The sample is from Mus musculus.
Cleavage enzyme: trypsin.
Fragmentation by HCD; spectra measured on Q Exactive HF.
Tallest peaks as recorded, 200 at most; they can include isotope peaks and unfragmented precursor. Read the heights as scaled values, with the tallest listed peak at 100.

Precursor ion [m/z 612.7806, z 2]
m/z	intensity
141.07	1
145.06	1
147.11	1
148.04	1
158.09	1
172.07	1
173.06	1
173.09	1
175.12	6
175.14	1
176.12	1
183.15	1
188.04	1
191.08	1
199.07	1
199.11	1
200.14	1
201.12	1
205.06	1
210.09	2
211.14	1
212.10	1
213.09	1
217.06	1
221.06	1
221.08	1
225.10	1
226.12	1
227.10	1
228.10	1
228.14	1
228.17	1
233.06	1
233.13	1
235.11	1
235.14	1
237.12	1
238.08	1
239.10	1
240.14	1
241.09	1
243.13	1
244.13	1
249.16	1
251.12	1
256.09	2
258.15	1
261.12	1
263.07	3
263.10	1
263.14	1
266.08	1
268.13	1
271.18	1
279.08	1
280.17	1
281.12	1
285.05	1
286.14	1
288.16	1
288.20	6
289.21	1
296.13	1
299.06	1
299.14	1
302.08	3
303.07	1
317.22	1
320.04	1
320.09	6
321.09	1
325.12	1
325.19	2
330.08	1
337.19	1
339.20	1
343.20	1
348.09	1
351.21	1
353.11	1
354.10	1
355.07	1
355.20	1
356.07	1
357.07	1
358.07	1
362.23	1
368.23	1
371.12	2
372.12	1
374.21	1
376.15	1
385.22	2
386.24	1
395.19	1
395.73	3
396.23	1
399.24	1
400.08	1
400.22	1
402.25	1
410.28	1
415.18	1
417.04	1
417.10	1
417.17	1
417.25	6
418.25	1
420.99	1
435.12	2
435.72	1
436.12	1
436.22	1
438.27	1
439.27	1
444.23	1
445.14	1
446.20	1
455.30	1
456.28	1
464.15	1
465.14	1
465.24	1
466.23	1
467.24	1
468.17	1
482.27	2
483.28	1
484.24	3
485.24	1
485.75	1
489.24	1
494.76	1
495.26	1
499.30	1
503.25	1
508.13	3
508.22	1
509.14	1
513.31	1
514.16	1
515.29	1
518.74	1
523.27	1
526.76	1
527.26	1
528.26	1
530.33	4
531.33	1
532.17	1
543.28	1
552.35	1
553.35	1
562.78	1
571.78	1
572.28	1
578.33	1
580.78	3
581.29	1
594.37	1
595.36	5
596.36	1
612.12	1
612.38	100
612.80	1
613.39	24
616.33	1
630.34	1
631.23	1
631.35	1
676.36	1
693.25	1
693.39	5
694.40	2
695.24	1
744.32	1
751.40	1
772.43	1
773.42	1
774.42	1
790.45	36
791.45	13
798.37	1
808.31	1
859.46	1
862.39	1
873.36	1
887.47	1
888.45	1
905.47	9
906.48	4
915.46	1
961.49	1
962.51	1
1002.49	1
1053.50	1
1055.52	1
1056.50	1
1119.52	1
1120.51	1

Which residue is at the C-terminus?
Residue: arginine (R).

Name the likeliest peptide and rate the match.
DGM(ox)DPYIELR, 99%

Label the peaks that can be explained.
790.45 y6 | 791.45 y6 13C | 905.47 y7 | 288.20 y2 | 175.12 y1 | 320.09 b3 | 417.25 y3 | 693.39 y5 | 530.33 y4 | 906.48 y7 13C | 302.08 b3-18 | 263.07 internal-M(ox)D | 580.78 prec-64(2+) | 395.73 y6(2+) | 435.12 b4 | 371.12 b4-64 | 256.09 b3-64 | 694.40 y5 13C | 173.06 b2 | 261.12 internal-PY | 581.29 prec-64(2+) 13C | 417.10 b4-18 | 233.13 internal-PY-28 | 396.23 y6(2+) 13C | 531.33 y4 13C | 271.18 y2-17 | 773.42 y6-17 | 503.25 internal-PYIE | 145.06 a2 | 494.76 y8-64(2+) | 158.09 y1-17 | 205.06 internal-GM(ox) | 888.45 y7-17 | 289.21 y2 13C | 418.25 y3 13C | 374.21 internal-PYI | 321.09 b3 13C | 887.47 y7-18 | 495.26 y8-64(2+) 13C | 376.15 internal-DPY | 695.24 b6 | 468.17 b5-64 | 772.43 y6-18 | 744.32 b7-64 | 489.24 internal-DPYI | 436.12 b4 13C | 616.33 internal-PYIEL | 400.22 y3-17 | 532.17 b5 | 873.36 b8-64 | 526.76 y8(2+) | 243.13 internal-IE | 213.09 internal-DP | 808.31 b7 | 399.24 y3-18 | 444.23 y7-18(2+) | 676.36 y5-17 | 372.12 b4-64 13C | 527.26 y8(2+) 13C | 176.12 y1 13C | 514.16 b5-18